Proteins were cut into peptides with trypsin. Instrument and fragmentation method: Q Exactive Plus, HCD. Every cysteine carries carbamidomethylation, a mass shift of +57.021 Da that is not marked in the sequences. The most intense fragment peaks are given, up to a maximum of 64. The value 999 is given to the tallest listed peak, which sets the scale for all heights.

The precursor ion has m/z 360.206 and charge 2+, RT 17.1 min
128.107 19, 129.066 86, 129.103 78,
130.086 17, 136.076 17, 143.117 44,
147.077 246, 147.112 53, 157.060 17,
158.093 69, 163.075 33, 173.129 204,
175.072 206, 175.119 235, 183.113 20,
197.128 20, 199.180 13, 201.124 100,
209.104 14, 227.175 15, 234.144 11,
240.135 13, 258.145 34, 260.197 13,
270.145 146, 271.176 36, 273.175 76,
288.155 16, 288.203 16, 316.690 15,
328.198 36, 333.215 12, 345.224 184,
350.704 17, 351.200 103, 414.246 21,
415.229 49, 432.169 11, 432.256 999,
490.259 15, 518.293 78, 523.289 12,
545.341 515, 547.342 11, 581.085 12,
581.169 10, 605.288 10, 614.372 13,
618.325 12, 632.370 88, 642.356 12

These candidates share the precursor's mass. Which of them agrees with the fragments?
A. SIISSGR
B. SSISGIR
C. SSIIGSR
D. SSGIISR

Result: B, SSISGIR. In terms of matched b and y ions, the counts are 4 for A, 10 for B, 8 for C and 6 for D.

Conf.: 99%
Ions assigned:
ion	m/z
y4+	432.26
y5+	545.34
a2+	147.08
y1+	175.12
b2+	175.07
int. SI-CO	173.13
y3+	345.22
b3-H2O+	270.15
prec-H2O++	351.20
int. SI	201.12
y6+	632.37
y5++	273.18
y1-NH3+	158.09
y4-NH3+	415.23
y3-NH3+	328.20
y2-NH3+	271.18
int. ISG	258.15
y4-H2O+	414.25
int. SI-H2O	183.11
b2-H2O+	157.06
y2+	288.20
b3+	288.16
y6++	316.69
int. ISG-H2O	240.14